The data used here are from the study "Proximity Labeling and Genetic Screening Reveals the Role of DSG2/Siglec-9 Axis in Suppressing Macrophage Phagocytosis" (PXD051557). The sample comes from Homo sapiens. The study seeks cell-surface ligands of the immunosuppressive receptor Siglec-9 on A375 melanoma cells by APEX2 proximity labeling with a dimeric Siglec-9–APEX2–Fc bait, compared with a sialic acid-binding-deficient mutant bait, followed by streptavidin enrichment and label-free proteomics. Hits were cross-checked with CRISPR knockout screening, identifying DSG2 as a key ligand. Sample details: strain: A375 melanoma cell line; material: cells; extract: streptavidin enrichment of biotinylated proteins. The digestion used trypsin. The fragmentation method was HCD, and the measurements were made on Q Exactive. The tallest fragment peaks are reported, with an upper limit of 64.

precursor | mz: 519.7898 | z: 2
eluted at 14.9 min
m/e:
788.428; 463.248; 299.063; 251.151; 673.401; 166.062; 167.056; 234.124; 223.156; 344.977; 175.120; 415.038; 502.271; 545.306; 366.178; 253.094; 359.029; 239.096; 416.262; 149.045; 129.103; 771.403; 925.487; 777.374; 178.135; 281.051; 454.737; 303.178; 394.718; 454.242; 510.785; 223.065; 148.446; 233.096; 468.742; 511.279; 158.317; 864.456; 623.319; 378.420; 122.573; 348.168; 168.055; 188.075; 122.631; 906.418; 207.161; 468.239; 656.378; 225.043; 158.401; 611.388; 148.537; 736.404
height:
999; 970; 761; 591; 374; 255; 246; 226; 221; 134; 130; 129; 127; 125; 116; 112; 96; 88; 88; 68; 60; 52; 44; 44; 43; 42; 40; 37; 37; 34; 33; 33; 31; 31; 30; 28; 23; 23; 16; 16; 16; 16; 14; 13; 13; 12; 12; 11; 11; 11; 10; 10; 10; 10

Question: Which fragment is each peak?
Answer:
y1 +R	175.120
y2 +Q	303.178
y3 +I	416.262
y4 +E	545.306
y5 +K	673.401
b2 +DH	253.094
b3 +I	366.178
b5 +KE	623.319
b6 +I	736.404
b7 +Q	864.456
y5-NH3	656.378
b3-H2O	348.168
p-H2O 2+	510.785
p-NH3 2+	511.279

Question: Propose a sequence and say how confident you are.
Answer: DHIKEIQR
Match probability: 99%